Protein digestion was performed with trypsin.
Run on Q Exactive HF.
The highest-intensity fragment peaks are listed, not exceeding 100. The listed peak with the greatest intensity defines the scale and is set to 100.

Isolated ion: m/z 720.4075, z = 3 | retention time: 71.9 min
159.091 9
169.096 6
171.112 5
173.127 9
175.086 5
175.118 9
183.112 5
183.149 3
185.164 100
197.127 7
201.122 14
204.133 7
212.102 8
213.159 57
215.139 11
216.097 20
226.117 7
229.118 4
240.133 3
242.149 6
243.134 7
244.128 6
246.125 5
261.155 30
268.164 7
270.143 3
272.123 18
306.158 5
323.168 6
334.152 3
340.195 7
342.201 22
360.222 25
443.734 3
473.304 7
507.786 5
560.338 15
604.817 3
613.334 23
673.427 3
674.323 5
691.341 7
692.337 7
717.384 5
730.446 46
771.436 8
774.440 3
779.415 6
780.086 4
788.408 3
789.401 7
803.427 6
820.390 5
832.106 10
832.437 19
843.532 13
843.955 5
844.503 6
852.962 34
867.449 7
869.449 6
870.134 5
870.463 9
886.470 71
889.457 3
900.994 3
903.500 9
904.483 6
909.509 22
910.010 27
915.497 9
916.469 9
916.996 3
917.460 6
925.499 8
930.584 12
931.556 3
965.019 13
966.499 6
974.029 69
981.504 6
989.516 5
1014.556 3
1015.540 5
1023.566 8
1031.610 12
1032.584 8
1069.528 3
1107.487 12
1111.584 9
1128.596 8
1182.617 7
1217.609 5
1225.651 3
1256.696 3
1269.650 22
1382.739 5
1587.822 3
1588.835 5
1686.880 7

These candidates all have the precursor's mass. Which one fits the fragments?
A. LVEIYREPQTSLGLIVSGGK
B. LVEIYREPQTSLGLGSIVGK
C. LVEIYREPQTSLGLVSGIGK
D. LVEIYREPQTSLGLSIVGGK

D, which is LVEIYREPQTSLGLSIVGGK. The number of matched b and y ions is 17 for A, 16 for B, 16 for C and 21 for D.

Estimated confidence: high, 99%
Peak annotations: {"204.133": "y2+", "261.155": "y3+", "360.222": "y4+", "473.304": "y5+", "560.338": "y6+", "673.427": "y7+", "730.446": "y8+", "843.532": "y9+", "1031.610": "y11+", "771.436": "y15++", "852.962": "y16++", "909.509": "y17++", "974.029": "y18++", "1023.566": "y19++", "213.159": "b2+", "342.201": "b3+", "774.440": "b6+", "903.500": "b7+", "1128.596": "b9+", "1686.880": "b15+", "843.955": "b15++", "244.128": "y3-NH3+", "507.786": "y11-NH3++", "900.994": "y17-NH3++", "965.019": "y18-H2O++", "1014.556": "y19-H2O++", "886.470": "b7-NH3+", "443.734": "b7-NH3++", "1111.584": "b9-NH3+", "185.164": "a2+", "171.112": "internal-LG", "173.127": "internal-SL-CO", "183.112": "internal-SL-H2O", "201.122": "internal-SL", "215.139": "internal-EI-CO", "226.117": "internal-PQ", "229.118": "internal-VE", "243.134": "internal-EI", "910.010": "y17++ isotope"}